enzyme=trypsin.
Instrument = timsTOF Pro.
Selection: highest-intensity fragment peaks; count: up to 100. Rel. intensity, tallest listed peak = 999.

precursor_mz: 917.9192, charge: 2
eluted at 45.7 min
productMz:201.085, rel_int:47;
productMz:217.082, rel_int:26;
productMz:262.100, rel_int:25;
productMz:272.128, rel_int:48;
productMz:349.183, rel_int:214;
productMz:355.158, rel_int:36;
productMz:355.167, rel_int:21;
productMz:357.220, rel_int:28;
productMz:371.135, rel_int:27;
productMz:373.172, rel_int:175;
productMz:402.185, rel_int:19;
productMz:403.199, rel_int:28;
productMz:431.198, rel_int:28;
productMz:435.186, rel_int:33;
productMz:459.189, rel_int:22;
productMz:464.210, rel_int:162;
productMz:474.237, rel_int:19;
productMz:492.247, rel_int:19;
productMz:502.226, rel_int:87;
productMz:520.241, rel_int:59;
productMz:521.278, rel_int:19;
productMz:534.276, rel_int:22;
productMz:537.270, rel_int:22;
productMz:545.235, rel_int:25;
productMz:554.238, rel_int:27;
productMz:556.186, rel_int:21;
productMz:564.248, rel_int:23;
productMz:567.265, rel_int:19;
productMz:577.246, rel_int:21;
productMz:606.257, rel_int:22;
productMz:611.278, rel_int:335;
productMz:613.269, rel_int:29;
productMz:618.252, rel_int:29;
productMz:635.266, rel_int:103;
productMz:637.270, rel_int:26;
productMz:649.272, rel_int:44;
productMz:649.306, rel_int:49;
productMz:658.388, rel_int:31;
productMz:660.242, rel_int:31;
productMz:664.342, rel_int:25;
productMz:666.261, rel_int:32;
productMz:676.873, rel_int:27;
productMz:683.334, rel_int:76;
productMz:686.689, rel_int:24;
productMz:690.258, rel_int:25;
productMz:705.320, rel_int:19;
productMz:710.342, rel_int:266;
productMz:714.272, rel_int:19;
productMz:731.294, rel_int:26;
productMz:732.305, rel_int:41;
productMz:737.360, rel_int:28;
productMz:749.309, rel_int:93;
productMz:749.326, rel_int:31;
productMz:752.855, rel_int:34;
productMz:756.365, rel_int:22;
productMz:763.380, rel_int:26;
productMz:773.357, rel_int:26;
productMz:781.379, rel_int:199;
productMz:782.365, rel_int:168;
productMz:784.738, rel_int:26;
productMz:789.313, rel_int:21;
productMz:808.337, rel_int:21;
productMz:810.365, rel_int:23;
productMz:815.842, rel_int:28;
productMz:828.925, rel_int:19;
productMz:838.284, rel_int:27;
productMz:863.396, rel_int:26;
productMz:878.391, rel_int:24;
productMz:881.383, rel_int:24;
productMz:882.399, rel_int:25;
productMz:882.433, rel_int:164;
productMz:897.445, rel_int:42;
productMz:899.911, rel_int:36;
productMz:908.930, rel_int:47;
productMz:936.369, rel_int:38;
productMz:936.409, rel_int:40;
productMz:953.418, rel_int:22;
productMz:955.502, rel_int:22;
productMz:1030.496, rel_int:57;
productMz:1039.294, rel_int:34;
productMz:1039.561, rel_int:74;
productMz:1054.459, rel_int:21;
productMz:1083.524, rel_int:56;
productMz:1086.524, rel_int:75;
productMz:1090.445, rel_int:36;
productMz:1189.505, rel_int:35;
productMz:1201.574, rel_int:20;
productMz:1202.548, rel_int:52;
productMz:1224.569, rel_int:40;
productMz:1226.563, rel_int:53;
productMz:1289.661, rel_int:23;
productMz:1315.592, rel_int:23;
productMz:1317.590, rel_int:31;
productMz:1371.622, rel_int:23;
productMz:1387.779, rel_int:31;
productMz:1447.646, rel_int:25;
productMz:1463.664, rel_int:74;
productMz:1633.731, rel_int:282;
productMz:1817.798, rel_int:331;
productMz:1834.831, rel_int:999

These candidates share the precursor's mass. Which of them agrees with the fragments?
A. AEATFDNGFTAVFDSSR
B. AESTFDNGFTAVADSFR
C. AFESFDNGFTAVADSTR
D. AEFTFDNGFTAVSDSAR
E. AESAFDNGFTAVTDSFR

AEATFDNGFTAVFDSSR, listed as A.

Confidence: confident
What each peak is: 201.085 b2+ | 272.128 b3+ | 349.183 y3+ | 355.158 b4-H2O+ | 373.172 b4+ | 435.186 int ATFD | 464.210 y4+ | 492.247 a5+ | 502.226 b5-H2O+ | 520.241 b5+ | 611.278 y5+ | 635.266 b6+ | 710.342 y6+ | 731.294 b7-H2O+ | 749.309 b7+ | 763.380 y7-H2O+ | 773.357 y14-H2O++ | 781.379 y7+ | 782.365 y14++ | 789.313 b8-NH3+ | 882.399 y16++ | 882.433 y8+ | 936.369 b9-NH3+ | 1054.459 b10+ | 1086.524 y10+ | 1224.569 b12+ | 1315.592 y12+ | 1371.622 b13+ | 1834.831 precursor+